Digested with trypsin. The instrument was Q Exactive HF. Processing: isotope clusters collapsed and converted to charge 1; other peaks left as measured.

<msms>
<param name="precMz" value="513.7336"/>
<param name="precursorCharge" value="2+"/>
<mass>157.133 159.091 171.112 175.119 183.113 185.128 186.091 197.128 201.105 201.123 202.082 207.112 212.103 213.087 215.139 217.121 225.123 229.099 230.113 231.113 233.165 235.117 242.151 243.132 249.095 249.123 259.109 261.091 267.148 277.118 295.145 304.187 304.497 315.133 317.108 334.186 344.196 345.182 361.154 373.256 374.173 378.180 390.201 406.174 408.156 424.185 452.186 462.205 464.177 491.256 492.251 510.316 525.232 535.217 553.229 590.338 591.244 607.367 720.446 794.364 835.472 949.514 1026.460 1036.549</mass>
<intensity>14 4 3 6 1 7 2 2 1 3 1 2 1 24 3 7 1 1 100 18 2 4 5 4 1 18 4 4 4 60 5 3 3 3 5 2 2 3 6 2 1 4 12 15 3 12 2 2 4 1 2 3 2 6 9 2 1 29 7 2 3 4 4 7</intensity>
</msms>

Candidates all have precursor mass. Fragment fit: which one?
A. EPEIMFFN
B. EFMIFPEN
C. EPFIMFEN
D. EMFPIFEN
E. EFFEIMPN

The answer is EFFEIMPN, option E.

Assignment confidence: high
Explained peaks: 201.105 is internal-MP-CO | 212.103 is y2-H2O | 213.087 is y2-NH3 | 215.139 is internal-EI-CO | 225.123 is internal-EI-H2O | 229.099 is internal-MP | 230.113 is y2 | 243.132 is internal-EI | 249.123 is a2 | 259.109 is b2-H2O | 267.148 is internal-FF-CO | 277.118 is b2 | 295.145 is internal-FF | 361.154 is y3 | 374.173 is internal-EIM | 390.201 is internal-FEI | 406.174 is b3-H2O | 424.185 is b3 | 525.232 is a4 | 535.217 is b4-H2O | 553.229 is b4 | 1026.460 is prec